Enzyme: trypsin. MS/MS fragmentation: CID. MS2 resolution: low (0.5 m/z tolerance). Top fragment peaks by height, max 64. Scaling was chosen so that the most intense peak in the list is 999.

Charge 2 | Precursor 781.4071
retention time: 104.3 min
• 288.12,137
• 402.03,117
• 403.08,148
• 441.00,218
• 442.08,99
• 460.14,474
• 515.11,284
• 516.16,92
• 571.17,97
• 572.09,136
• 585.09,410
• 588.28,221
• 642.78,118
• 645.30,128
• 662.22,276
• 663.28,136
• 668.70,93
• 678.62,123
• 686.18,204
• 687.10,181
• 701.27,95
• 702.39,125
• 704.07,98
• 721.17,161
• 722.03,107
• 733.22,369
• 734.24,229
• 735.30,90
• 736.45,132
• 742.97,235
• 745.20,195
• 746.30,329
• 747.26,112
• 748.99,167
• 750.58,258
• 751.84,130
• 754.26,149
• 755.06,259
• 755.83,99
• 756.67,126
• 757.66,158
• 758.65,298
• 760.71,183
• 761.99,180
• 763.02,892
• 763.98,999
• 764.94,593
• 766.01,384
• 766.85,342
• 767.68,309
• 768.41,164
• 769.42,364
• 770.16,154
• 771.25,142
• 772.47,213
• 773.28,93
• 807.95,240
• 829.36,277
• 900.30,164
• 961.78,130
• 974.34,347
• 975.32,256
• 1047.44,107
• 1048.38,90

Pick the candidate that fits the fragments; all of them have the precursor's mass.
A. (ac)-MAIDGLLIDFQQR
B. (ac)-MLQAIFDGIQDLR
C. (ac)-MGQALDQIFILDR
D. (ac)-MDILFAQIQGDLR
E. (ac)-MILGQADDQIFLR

D, i.e. (ac)-MDILFAQIQGDLR.

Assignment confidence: very strong
Interpreted peaks:
- 288.12: y2
- 403.08: y3
- 460.14: y4
- 588.28: y5
- 701.27: y6
- 829.36: y7
- 900.30: y8
- 1047.44: y9
- 402.03: b3
- 515.11: b4
- 662.22: b5
- 733.22: b6
- 974.34: b8
- 571.17: y5-17
- 772.47: precursor-18^2+
- 516.16: b4 isotope
- 663.28: b5 isotope
- 734.24: b6 isotope
- 975.32: b8 isotope
- 1048.38: y9 isotope